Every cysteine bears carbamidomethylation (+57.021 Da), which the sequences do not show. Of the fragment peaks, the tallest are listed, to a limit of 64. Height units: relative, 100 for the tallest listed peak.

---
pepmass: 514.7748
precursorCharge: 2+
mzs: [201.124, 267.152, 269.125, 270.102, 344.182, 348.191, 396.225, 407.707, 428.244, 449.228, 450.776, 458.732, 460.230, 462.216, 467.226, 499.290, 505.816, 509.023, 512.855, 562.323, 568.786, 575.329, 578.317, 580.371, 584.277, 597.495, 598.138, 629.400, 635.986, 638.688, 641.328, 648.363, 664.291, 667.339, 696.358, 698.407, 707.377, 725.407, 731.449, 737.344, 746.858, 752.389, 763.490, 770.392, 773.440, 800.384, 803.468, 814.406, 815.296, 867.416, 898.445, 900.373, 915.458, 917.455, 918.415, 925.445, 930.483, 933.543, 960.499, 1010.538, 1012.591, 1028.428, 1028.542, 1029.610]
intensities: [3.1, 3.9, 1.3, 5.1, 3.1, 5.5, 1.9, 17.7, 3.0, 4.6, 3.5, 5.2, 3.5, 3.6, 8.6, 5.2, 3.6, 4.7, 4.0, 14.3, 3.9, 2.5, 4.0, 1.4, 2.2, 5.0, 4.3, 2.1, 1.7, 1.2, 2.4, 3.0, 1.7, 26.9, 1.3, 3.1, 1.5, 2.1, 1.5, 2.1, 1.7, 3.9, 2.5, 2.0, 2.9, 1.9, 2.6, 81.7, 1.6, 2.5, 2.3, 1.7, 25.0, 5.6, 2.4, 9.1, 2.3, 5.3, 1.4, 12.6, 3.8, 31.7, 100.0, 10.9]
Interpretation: LTFK(lac)YER
Assignment confidence: 75%
Runners-up: none in contention
Fragment matches: [(407.707, "y5²⁺"), (449.228, "y6-H2O²⁺"), (467.226, "y3"), (562.323, "b4"), (667.339, "y4"), (707.377, "b5-H2O"), (814.406, "y5"), (915.458, "y6"), (1028.542, "precursor")]

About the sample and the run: organism=Mus musculus. The sample: material: kidney. Proteolysis: trypsin. Measured on timsTOF Pro. The peak lists were processed by MaxQuant, which moves fragments of known charge to their 1+ m/z.